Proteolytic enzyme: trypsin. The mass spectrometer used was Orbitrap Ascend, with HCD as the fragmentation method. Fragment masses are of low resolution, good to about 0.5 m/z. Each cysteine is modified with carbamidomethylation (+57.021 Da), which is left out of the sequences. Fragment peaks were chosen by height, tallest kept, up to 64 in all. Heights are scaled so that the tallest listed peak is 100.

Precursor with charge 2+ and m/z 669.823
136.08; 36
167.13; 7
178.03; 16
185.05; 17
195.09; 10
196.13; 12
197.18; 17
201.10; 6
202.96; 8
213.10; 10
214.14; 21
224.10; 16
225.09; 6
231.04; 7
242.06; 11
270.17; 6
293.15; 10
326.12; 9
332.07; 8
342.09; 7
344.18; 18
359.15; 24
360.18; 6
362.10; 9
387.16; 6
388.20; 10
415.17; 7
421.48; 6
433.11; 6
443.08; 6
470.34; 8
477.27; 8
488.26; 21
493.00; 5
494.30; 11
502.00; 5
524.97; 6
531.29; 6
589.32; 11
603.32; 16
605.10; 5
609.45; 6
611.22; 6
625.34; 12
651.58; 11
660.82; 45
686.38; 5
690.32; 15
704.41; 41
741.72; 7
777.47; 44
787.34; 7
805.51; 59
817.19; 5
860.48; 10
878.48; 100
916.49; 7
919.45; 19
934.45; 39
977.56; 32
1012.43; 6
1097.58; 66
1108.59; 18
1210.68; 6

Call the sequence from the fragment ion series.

With m/z 669.823 and charge 2+, the precursor has a neutral mass of 1337.631 Da.

The y ladder begins at 19.018 (water plus a proton) and is read from the C-terminus:
y? 185.05: +166.03 = a gap of unknown composition
y? 488.26: +303.21 = tentatively F + R, or M(+15.99) + R, order unknown
y? 603.32: +115.06 = D
y? 704.41: +101.09 = T
y? 805.51: +101.10 = T
y? 934.45: +128.94 = E
y? 1097.58: +163.13 = Y
y? 1210.68: +113.10 = L/I
End of the y ladder to MH+: 127.96 = K/Q

These steps get as far as (K/Q)LYETTD{303.21}{166.03}, leaving the gaps open. L = Leu or Ile.

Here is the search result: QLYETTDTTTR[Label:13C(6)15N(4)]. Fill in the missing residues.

303.21 = TTT (calculated 303.143)
166.03 = R[Label:13C(6)15N(4)] (calculated 166.109)
The whole peptide comes to 1337.634 Da, against 1337.631 measured.

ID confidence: very strong, 99%
Fragment assignments: y9 1097.58; y7 805.51; parent-H2O^2 660.82; y6 704.41; y8 934.45; imm(Y) 136.08; a2 214.14; y4 488.26; y1 185.05; b2-H2O 224.10; y5 603.32; b2 242.06; b3-NH3 388.20; y4-H2O 470.34; y1-H2O 167.13; y8-H2O 916.49; y7-H2O 787.34; y10 1210.68; y6-H2O 686.38